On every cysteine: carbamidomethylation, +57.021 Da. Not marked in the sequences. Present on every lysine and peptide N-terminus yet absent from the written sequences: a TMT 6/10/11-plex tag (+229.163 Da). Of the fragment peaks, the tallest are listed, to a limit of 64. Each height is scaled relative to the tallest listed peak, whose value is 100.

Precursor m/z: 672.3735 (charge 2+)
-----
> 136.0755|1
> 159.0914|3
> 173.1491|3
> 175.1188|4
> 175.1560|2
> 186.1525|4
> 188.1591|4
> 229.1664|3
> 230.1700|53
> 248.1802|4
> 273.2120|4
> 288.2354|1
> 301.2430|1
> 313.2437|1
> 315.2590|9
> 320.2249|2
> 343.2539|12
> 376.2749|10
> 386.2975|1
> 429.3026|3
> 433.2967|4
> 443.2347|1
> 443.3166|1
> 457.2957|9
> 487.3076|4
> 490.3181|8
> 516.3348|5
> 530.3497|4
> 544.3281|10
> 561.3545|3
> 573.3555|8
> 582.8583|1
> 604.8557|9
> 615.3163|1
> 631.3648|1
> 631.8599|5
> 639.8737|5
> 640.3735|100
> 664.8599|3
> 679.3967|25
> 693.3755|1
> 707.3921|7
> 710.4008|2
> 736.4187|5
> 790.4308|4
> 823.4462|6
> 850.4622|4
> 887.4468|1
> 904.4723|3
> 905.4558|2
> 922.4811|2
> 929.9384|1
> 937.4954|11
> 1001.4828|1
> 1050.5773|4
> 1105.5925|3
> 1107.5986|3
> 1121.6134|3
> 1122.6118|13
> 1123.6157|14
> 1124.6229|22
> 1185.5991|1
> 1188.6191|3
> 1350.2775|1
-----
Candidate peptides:
1) LNSYM[Oxidation]NK, 99%
Chemical formula: C53[13C]8H100N12[15N]2O17S
Theoretical neutral mass: 1342.7321 Da
Explained intensity: 65%
Bond coverage: 6 of 6
From protein: Collagen alpha-3(VI) chain (COL6A3, P12111)
Observed mass: 1342.732 Da
Peptide ends: one end was not made by the enzyme
Residues whose order the peaks leave open: none
Assigned peaks: 136.0755: imm(Y), 230.1700: whole tag, 315.2590: a1, 343.2539: b1, 376.2749: y1, 429.3026: a2, 457.2957: b2, 490.3181: y2, 516.3348: a3, 544.3281: b3, 573.3555: y3-CH4SO, 640.3735: precursor-CH4SO^2+, 679.3967: a4, 707.3921: b4, 736.4187: y4-CH4SO, 790.4308: b5-CH4SO, 823.4462: y5-CH4SO, 887.4468: y5, 904.4723: b6-CH4SO, 937.4954: y6-CH4SO, 1001.4828: y6

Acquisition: Taxonomy: Homo sapiens. Recorded for this sample: material: lung tissue; clinical group: never-smoker lung adenocarcinoma without EGFR or ALK alteration; extract: tryptic peptides, high-pH reversed-phase fraction, global proteome; fraction: 10. The digesting enzyme was trypsin. Which instrument and fragmentation? Q Exactive and HCD.